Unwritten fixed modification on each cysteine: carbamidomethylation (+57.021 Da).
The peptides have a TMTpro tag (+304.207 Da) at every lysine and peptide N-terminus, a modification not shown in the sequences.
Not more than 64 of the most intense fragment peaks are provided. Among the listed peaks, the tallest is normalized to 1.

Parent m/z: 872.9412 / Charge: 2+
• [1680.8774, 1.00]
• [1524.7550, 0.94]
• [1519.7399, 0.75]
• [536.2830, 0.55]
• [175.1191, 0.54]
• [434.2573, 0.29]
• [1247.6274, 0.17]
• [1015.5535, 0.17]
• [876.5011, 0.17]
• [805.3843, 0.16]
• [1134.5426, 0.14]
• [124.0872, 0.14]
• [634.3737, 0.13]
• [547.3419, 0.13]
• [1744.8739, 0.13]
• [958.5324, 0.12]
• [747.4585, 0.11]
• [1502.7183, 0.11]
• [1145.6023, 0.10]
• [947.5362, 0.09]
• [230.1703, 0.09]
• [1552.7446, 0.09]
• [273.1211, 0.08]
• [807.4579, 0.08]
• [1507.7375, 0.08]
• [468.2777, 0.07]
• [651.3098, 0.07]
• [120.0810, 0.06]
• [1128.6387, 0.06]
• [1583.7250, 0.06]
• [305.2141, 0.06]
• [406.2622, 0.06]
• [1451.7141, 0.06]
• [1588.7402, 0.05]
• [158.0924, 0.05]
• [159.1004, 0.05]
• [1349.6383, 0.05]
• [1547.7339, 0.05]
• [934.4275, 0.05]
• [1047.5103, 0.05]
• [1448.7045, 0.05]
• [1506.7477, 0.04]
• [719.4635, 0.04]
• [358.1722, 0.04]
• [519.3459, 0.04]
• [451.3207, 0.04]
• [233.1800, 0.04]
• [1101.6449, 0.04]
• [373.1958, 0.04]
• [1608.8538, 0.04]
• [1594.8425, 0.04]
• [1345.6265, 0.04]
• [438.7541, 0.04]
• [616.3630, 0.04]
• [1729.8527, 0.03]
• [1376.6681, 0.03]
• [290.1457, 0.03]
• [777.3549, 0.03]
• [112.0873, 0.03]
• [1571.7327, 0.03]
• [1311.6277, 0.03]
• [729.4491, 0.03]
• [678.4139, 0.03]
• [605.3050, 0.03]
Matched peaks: 175.1191 = y1 +R | 290.1457 = y2 +D | 536.2830 = y4 +FV | 651.3098 = y5 +D | 1311.6277 = y11 | 434.2573 = b1 +E | 547.3419 = b2 +I | 634.3737 = b3 +S | 747.4585 = b4 +I | 876.5011 = b5 +E | 947.5362 = b6 +A | 158.0924 = y1-NH3 | 273.1211 = y2-NH3 | 805.3843 = y7-CH4SO | 934.4275 = y8-CH4SO | 1047.5103 = y9-CH4SO | 1134.5426 = y10-CH4SO | 1247.6274 = y11-CH4SO | 616.3630 = b3-H2O | 729.4491 = b4-H2O | 1145.6023 = b8-CH4SO | 1552.7446 = b11-H2O | 406.2622 = a1 | 519.3459 = a2 | 719.4635 = a4 | 1744.8739 = p | 112.0873 = immonium R-NH3 | 120.0810 = immonium F | 305.2141 = tag ion
Proposed peptide: EISIEAM(+15.99)DFVDR
How sure: 99%
Modifications: oxidation on M7
Calculated mass: 1743.8674 Da
Bonds covered: 10 of 11
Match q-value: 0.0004
Taxon: Homo sapiens
Measured neutral mass: 1743.868 Da

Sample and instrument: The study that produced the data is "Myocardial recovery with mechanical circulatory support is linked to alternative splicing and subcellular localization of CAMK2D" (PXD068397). Sample origin: Homo sapiens. Protein cleavage by trypsin. Run on Q Exactive HF-X. Note that fragments of known charge are reported as if singly charged.